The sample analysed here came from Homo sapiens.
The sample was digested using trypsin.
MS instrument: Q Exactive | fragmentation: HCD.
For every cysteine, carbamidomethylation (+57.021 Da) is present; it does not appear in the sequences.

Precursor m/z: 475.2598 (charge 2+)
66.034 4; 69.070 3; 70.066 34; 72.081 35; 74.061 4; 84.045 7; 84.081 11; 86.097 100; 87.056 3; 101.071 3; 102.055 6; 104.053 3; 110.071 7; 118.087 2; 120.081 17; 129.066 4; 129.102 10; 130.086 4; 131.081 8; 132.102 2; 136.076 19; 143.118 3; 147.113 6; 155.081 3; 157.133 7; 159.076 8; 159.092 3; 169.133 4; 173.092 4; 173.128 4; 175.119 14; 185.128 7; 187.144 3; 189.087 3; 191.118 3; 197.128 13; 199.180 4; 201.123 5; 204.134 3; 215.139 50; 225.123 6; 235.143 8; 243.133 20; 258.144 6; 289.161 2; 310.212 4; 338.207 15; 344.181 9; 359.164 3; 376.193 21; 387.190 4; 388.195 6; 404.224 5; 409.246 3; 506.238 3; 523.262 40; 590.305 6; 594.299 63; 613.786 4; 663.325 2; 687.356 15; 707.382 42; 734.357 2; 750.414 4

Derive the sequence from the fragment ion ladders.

For the precursor at m/z 475.2598 in charge state 2+, the neutral mass is 948.505 Da.

y ladder as read from the C-terminus, with water plus a proton (19.018) as the base:
y1 175.119: +156.101 = R
y2 289.161: +114.042 = N
y3 376.193: +87.032 = S
y4 523.262: +147.069 = F
y5 594.299: +71.037 = A
y6 707.382: +113.083 = L/I
Interval from the last y ion to the full peptide (MH+): 242.13 = a gap consistent with E + L/I, or K + N

These steps get as far as [242.13]LAFSNR, leaving the gaps open. L = Leu or Ile.

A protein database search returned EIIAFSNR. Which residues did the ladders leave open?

The gap of 242.13 is EI, calculated 242.127.
The peptide's calculated mass is 948.503 Da.

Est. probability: 0.99
Identified fragments:
86.10  immonium L/I
594.30  y5
215.14  a2
707.38  y6
523.26  y4
376.19  y3
243.13  b2
120.08  immonium F
338.21  b3-H2O
175.12  y1
157.13  IA-CO internal
84.05  immonium E-H2O
185.13  IA internal
225.12  b2-H2O
102.06  a1
409.25  b4-H2O
359.16  y3-NH3
87.06  immonium N
506.24  y4-NH3
289.16  y2